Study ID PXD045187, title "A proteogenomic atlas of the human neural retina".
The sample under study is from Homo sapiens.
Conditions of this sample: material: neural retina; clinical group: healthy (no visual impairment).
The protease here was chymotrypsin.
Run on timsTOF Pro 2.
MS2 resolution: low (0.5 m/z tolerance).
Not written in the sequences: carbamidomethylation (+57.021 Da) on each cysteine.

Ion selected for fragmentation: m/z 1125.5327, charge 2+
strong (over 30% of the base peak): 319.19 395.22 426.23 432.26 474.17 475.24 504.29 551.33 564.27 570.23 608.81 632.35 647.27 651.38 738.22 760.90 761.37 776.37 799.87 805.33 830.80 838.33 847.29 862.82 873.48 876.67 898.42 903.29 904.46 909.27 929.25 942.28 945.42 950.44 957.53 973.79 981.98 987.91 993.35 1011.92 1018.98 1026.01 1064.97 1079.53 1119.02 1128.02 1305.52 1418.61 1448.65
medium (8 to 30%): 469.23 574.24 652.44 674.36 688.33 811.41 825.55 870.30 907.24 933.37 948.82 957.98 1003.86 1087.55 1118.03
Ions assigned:
319.19 → y2
432.26 → y3
632.35 → y5
761.37 → y6
950.44 → y17(2+)
1018.98 → y18(2+)
688.33 → b13(2+)
Candidates:
#1 VNHPQVSALLGEEDEEALHY - favoured
#2 HCSVYGKAFSQSSQLTPPQQ - outside chance
The fragments do not clearly separate these candidates.